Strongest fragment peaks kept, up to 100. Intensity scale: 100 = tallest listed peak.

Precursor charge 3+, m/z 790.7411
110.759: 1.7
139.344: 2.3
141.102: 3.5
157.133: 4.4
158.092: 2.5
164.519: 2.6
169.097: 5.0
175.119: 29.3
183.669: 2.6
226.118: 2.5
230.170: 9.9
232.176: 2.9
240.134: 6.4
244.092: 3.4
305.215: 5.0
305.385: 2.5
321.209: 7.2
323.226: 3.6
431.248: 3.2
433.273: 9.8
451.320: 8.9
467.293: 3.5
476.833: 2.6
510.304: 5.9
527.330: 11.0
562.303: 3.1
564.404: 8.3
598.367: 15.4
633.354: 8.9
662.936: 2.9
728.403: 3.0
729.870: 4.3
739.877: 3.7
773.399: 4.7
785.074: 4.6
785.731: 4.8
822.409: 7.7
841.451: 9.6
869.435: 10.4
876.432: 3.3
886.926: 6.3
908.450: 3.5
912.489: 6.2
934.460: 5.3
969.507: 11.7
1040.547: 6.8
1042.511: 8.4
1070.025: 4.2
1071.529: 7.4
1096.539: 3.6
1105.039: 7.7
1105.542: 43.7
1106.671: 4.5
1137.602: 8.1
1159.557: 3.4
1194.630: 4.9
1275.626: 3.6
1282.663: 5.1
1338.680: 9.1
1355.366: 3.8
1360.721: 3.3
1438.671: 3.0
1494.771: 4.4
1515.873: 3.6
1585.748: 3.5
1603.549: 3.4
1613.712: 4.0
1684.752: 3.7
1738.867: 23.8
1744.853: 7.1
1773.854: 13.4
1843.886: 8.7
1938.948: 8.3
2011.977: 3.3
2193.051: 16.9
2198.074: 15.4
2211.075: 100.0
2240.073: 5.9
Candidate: [TMTpro]-QAEGGERGSGPAGAGGEAPAALR
Estimated confidence: 99%
Mass error: +0.3 ppm
Bond coverage: 15 of 22
Protein match: Exosome complex component MTR3 (Exosc6, Q8BTW3)
Location: 71-93
Measured neutral mass: 2369.201 Da
Residues whose order the peaks leave open: A2-E3, G4-E6, G8-S9, P19-A20, A21-L22
Marked peaks:
- y1-NH3, 158.092
- y1, 175.119
- internal-GPA, 226.118
- internal-APA, 240.134
- internal-EGG, 244.092
- cleaved tag, 305.215
- b1, 433.273
- y5-NH3, 510.304
- y5, 527.330
- y6, 598.367
- b3, 633.354
- b13++, 729.870
- prec-NH3+++, 785.074
- b16++, 822.409
- y9, 841.451
- y20++, 869.435
- b6, 876.432
- b17++, 886.926
- y10, 912.489
- y11, 969.507
- y12, 1040.547
- y13, 1137.602
- b9-NH3, 1159.557
- y14, 1194.630
- y16, 1338.680
- y17, 1494.771
- b18, 1843.886
- b20, 2011.977

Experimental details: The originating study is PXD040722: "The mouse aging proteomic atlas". The sample under study is from Mus musculus. Experimental condition: strain: C57BL/6J; genotype: wild type; mixed in run: ages 6, 15, 24 and 30 months. Protein digestion was performed with trypsin. The peptides were measured on Orbitrap Fusion Lumos.